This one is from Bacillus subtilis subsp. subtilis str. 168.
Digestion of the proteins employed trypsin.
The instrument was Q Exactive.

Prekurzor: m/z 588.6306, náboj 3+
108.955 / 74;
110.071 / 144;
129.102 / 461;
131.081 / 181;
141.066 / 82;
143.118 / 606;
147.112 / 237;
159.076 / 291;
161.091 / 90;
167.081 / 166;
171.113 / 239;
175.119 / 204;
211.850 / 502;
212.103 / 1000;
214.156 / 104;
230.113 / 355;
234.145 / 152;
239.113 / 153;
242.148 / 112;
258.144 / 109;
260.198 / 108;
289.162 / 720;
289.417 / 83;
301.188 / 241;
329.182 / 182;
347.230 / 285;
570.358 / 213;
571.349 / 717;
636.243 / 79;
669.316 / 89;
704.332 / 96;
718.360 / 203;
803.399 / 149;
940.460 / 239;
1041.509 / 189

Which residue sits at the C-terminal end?
Arginine [R].

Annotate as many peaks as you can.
[(110.071, "immonium H"), (131.081, "a2"), (141.066, "b2-H2O"), (143.118, "internal AV-CO"), (159.076, "b2"), (171.113, "internal AV"), (175.119, "y1"), (212.103, "b3-H2O"), (230.113, "b3"), (239.113, "internal TH"), (258.144, "internal SAV"), (289.162, "y2"), (301.188, "a4"), (329.182, "b4"), (704.332, "y6"), (718.360, "y13++"), (803.399, "y7"), (940.460, "y8"), (1041.509, "y9")]

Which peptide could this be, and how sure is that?
ASAVVGTHTHVQTADNR
P(correct): 99%

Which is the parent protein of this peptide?
2',3'-cyclic-nucleotide 2'-phosphodiesterase (ymdB, O31775), residues 168 to 184.